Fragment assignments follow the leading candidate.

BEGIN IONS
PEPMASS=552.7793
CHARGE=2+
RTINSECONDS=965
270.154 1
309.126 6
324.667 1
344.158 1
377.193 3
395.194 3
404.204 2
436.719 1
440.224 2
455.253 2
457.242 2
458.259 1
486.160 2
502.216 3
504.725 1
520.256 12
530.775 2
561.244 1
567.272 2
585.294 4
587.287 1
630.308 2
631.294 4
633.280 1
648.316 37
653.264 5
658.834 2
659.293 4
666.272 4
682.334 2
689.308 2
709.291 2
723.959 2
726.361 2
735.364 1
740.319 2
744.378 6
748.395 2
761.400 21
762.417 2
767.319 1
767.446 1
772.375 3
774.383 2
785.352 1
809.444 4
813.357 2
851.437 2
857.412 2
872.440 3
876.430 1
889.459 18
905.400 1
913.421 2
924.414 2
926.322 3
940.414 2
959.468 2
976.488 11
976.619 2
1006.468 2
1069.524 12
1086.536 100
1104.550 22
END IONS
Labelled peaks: 648.316 y5, 1104.550 parent, 761.400 y6, 889.459 y7, 520.256 y4, 976.488 y8, 744.378 y6-NH3, 631.294 y5-NH3, 872.440 y7-NH3, 959.468 y8-NH3, 457.242 b4, 630.308 y5-H2O, 813.357 b7-H2O, 436.719 y7-NH3 2+, 344.158 b3
Proposed peptide: QSQLQDMVR - 0.99
Precursor mass error: +4.3 ppm; Cleavages seen: 5 of 8; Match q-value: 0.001; Measured neutral mass: 1103.544 Da

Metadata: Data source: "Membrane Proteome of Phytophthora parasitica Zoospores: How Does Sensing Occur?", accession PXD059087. The origin of the sample is Phytophthora nicotianae. Conditions of this sample: material: zoospore cell body membrane fraction; time: zoospore stage; medium: V8 liquid medium, then 2% water agar for 7 days, zoospores released in water; extract: membrane-enriched (Mem-PER), SDS-PAGE gel band in-gel tryptic digest. The digesting enzyme was trypsin. These spectra were measured on timsTOF Pro.